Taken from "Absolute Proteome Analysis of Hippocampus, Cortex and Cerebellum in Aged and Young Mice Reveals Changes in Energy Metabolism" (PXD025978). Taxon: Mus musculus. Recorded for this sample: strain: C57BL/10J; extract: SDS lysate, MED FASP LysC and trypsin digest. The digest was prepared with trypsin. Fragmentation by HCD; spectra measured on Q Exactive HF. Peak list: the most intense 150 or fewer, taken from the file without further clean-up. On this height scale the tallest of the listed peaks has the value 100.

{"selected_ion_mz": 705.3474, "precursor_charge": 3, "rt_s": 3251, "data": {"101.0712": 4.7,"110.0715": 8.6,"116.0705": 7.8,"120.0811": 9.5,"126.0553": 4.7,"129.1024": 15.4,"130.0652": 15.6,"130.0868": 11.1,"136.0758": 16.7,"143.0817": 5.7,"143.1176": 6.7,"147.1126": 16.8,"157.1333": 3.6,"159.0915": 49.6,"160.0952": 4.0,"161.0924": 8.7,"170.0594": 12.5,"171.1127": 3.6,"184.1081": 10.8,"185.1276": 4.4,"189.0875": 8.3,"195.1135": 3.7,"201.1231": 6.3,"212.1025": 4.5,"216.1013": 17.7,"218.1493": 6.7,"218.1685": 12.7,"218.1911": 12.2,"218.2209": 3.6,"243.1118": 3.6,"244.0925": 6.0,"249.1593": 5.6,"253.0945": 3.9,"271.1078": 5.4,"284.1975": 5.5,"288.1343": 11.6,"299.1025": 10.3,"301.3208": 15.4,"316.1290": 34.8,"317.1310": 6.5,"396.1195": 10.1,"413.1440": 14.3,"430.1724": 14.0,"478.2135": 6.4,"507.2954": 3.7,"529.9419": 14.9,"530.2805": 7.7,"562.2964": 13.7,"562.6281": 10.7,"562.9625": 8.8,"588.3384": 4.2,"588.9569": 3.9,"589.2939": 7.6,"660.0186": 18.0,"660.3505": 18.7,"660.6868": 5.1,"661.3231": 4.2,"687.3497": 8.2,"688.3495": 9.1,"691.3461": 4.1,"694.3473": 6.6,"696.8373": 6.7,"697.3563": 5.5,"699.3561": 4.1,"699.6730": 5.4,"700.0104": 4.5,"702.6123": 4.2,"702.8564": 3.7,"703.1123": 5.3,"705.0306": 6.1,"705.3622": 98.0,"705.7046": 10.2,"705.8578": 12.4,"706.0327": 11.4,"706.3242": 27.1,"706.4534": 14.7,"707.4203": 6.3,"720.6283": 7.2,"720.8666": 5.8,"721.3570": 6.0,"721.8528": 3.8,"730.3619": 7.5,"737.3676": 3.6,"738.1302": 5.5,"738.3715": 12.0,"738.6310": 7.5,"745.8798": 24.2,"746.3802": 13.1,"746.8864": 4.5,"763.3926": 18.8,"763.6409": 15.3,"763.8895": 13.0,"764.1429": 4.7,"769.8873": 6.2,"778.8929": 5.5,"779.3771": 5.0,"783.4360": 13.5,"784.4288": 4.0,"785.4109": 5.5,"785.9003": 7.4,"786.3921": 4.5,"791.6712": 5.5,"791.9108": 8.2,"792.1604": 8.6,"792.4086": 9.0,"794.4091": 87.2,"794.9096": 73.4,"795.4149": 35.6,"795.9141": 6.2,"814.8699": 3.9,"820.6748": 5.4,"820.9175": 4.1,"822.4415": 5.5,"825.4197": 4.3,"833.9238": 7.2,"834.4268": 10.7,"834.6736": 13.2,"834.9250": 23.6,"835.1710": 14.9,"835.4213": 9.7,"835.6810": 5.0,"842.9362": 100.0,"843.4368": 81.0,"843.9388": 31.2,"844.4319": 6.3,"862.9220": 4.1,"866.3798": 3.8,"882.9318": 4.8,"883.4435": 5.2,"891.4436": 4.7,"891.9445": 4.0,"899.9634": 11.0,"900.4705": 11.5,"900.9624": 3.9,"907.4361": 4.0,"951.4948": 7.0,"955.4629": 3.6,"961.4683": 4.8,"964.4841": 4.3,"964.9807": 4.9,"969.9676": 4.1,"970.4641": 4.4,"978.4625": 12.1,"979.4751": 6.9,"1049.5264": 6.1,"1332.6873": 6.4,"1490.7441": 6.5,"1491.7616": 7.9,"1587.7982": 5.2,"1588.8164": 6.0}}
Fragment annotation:
147.1126	y1
707.4203	y5
822.4415	y6
951.4948	y7
697.3563	y12++
1490.7441	y13
745.8798	y13++
1587.7982	y14
794.4091	y14++
842.9362	y15++
562.2964	y15+++
899.9634	y16++
964.4841	y17++
316.1290	b2
430.1724	b3
129.1024	y1-H2O
130.0868	y1-NH3
688.3495	y12-H2O++
737.3676	y13-NH3++
785.4109	y14-H2O++
785.9003	y14-NH3++
833.9238	y15-H2O++
834.4268	y15-NH3++
891.4436	y16-NH3++
955.4629	y17-H2O++
413.1440	b3-NH3
288.1343	a2
699.3561	precursor-H2O+++
699.6730	precursor-NH3+++
143.1176	internal GL-CO
171.1127	internal GL
184.1081	internal NP-CO
195.1135	internal PP
212.1025	internal NP
244.0925	internal EN
120.0811	immonium F
159.0915	immonium W
160.0952	immonium W M+1
317.1310	b2 M+1
562.6281	y15+++ M+1
562.9625	y15+++ M+2
700.0104	precursor-NH3+++ M+1
746.3802	y13++ M+1
746.8864	y13++ M+2
794.9096	y14++ M+1
795.4149	y14++ M+2
795.9141	y14++ M+3
843.4368	y15++ M+1
843.9388	y15++ M+2
891.9445	y16-NH3++ M+1
900.4705	y16++ M+1
964.9807	y17++ M+1
Best candidate: WENPPPSNAGLEDFERKK [0.99]
Elemental formula: C94H140N26O30
Monoisotopic mass: 2113.0229 Da
Error: -1.2 ppm
Matched intensity: 49%
Protein: cAMP-dependent protein kinase catalytic subunit beta (Prkacb, P68181)
Protein positions: 31-48
Protein's organism: Mus musculus